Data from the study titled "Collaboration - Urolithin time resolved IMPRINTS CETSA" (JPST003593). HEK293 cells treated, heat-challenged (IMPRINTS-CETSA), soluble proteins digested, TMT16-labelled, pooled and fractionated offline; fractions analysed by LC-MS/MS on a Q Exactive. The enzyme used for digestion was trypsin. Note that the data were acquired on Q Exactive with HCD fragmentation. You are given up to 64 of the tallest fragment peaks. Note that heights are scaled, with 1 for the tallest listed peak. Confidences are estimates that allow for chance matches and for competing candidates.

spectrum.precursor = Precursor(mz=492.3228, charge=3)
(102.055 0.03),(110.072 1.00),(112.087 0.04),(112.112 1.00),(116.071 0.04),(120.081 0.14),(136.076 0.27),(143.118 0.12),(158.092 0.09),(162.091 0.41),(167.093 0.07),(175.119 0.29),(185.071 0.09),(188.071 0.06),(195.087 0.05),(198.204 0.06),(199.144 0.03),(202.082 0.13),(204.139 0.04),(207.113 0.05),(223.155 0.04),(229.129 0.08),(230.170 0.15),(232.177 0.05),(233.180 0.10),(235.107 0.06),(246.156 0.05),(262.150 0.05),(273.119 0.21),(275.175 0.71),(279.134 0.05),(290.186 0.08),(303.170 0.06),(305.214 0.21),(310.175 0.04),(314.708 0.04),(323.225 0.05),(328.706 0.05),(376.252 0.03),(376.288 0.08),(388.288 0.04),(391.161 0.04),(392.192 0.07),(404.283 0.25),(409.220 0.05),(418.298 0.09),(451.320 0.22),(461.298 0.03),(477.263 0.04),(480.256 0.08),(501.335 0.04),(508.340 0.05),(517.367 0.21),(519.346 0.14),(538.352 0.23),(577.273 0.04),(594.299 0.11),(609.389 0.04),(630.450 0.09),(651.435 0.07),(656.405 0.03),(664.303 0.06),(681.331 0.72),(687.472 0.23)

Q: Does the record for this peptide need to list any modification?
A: Yes, specifically a TMTpro tag on the N-terminus and a TMTpro tag on K8.

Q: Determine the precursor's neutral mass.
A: It comes to 1473.947 Da, via (m/z − 1.00728) × 3.

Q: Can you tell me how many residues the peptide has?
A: The peptide has 8 residues.

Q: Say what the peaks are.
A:
m/z 451.320: y_1
m/z 538.352: y_2
m/z 651.435: y_3
m/z 404.283: b_1
m/z 517.367: b_2
m/z 630.450: b_3
m/z 687.472: b_4
m/z 376.288: a_1
m/z 110.072: imm H
m/z 305.214: cleaved tag

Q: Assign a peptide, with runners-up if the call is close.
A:
1. (+304.21)-VLIGHISK(+304.21) (confident)

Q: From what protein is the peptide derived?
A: General transcription factor 3C polypeptide 4 (GTF3C4, Q9UKN8), residues 729 to 736.

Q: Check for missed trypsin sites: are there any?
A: No, none.

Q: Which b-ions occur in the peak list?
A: b1, b2, b3 and b4.